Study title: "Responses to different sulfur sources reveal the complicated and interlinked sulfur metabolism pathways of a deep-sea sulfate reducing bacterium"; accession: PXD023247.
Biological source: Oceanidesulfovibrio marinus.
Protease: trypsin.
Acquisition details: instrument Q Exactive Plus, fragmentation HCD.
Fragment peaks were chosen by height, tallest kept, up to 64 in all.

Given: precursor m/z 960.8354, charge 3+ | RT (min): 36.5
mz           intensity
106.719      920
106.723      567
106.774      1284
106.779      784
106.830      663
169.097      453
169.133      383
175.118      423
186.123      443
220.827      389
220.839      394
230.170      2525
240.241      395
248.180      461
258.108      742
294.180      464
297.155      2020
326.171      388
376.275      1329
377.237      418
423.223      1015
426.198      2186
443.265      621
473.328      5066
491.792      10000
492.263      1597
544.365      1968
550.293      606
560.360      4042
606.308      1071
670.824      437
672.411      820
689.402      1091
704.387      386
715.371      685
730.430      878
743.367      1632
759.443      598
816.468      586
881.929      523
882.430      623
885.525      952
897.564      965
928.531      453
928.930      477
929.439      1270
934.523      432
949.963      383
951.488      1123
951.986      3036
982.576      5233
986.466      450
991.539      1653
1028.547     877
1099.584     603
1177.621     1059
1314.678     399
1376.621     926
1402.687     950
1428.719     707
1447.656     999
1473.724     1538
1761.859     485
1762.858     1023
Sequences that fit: {"[TMT6plex]-ILSESGPDASTDAPAQEPPVEPSK[TMT6plex]": "95%"}
PTMs: a TMT 6/10/11-plex tag on the N-terminus and a TMT 6/10/11-plex tag on K24
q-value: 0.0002
Source protein: Transcriptional regulator (DQK91_08615, A0A6P1ZHX4)
Location: 39-62
Order not fixed by the main ion series: I1-E4, P7-D8, S10-D12, P14-E17, P19-V20, P22-S23
Matched peaks: 491.79 [y7²⁺], 982.58 [y7], 560.36 [y3], 230.17 [whole tag], 426.20 [int. PAQE], 297.16 [int. PAQ], 1473.72 [b13], 376.28 [y1], 689.40 [y4], 423.22 [int. EPPV], 885.53 [y6], 1402.69 [b12], 1028.55 [b8], 672.41 [b4], 443.27 [y6²⁺], 1099.58 [b9], 759.44 [b5], 816.47 [b6], 294.18 [int. PPV], 326.17 [int. PVE], 704.39 [y11²⁺]
Probably mixed in: [TMT6plex]-FDNHWGGFGEAPK[TMT6plex], 2+, precursor 960.50. Ions: 473.33 [y2], 492.26 [b2], 544.37 [y3], 606.31 [b3], 730.43 [y5], 743.37 [b4], 934.52 [y7], 986.47 [b6], 991.54 [y8], 1177.62 [y9], 1314.68 [y10], 1376.62 [b10], 1428.72 [y11], 1447.66 [b11]